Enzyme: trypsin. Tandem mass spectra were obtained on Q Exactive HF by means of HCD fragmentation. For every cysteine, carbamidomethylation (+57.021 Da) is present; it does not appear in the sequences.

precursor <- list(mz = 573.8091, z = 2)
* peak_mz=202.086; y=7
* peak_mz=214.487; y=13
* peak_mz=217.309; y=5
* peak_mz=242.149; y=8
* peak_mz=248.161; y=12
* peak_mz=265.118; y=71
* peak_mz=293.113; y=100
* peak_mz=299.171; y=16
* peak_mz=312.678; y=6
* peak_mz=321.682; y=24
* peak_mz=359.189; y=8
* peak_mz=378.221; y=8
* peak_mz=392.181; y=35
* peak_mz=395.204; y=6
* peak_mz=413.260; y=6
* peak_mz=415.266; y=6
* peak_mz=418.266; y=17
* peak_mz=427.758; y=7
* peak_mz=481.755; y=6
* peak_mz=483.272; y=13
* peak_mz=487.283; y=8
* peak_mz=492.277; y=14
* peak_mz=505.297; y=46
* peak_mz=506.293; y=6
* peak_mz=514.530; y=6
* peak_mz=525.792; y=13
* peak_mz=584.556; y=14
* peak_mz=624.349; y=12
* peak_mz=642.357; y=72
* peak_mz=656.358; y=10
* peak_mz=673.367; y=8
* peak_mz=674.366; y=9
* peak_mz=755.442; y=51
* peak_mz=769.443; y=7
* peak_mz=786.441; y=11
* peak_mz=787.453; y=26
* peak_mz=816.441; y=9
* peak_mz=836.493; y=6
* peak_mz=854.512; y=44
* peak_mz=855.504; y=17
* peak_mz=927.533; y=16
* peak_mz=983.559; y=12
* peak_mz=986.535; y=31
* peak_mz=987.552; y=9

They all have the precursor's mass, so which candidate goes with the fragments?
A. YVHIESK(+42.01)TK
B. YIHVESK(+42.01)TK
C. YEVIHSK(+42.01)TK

YEVIHSK(+42.01)TK, labeled C.

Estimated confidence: 0.98
Peak annotations:
- b2, 293.113
- y5, 642.357
- a2, 265.118
- y6, 755.442
- y4, 505.297
- y7, 854.512
- b3, 392.181
- y5^2+, 321.682
- y3, 418.266
- y8^2+, 492.277
- y8-H2O^2+, 483.272
- y2, 248.161
- y8, 983.559
- y5-H2O, 624.349
- y6^2+, 378.221
- y4-H2O, 487.283
- y7^2+, 427.758
- y7-H2O, 836.493
- int(HSK(+42.01)), 395.204
- y5-H2O^2+, 312.678